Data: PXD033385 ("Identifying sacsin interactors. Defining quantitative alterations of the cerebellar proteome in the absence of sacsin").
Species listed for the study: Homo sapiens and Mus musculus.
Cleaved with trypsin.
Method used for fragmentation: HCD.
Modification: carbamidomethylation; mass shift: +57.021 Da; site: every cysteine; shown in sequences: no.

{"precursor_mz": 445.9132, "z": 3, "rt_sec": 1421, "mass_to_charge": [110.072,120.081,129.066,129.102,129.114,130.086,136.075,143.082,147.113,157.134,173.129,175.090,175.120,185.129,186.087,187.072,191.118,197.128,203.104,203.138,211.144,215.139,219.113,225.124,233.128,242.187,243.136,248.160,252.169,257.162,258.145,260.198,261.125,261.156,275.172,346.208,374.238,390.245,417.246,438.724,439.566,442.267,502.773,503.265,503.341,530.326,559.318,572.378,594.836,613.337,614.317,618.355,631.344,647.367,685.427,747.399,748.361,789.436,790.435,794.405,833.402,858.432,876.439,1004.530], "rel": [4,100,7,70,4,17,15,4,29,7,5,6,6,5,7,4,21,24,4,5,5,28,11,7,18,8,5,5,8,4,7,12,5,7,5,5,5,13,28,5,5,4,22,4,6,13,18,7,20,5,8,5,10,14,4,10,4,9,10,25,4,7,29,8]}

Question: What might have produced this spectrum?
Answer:
* FALKEEDISRK - 0.99

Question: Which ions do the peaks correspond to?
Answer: {"y1": 147.113, "y3": 390.245, "y4 2+": 252.169, "y5": 618.355, "y6": 747.399, "y7": 876.439, "y7 2+": 438.724, "y8": 1004.530, "y8 2+": 502.773, "y9 2+": 559.318, "y10 2+": 594.836, "b2": 219.113, "b7": 833.402, "y1-H2O": 129.102, "y1-NH3": 130.086, "y7-H2O": 858.432, "a2": 191.118, "AL-CO internal": 157.134, "AL internal": 185.129, "LK internal": 242.187, "KE internal": 258.145, "ALKE internal": 442.267, "imm F": 120.081, "imm R": 129.114}